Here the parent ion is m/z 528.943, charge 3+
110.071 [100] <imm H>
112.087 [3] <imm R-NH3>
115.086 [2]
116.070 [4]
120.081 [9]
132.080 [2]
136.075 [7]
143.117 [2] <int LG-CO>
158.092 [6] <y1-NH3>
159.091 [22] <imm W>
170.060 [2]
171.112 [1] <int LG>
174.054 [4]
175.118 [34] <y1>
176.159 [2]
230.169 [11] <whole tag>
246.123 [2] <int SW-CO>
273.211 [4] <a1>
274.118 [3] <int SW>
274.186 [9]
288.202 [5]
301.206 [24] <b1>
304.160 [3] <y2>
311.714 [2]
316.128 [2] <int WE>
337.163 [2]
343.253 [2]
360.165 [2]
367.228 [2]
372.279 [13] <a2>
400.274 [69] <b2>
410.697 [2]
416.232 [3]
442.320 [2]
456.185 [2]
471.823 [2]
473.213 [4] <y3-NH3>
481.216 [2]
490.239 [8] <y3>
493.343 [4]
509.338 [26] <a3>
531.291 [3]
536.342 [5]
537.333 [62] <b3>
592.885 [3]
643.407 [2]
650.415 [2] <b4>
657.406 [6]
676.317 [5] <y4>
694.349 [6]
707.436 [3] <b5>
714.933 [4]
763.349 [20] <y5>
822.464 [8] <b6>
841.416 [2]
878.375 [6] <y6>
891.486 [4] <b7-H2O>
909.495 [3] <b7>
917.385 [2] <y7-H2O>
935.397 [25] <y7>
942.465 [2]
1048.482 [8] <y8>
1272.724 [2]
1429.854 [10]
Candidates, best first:
* (tmt)-AVHLGDSWWER - near certain, 99%
Formula: C70[13C]4H106N19[15N]O19
Cleavages seen: 10 of 10
Source protein: Cyclic nucleotide-binding domain-containing protein (NEMVEDRAFT_v1g245881, A7SKJ5)
Organism: Nematostella vectensis

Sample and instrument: The sample comes from Nematostella vectensis. Sample details: material: decellularized mesoglea (extracellular matrix). Enzyme: trypsin. Note that the instrument was Q Exactive.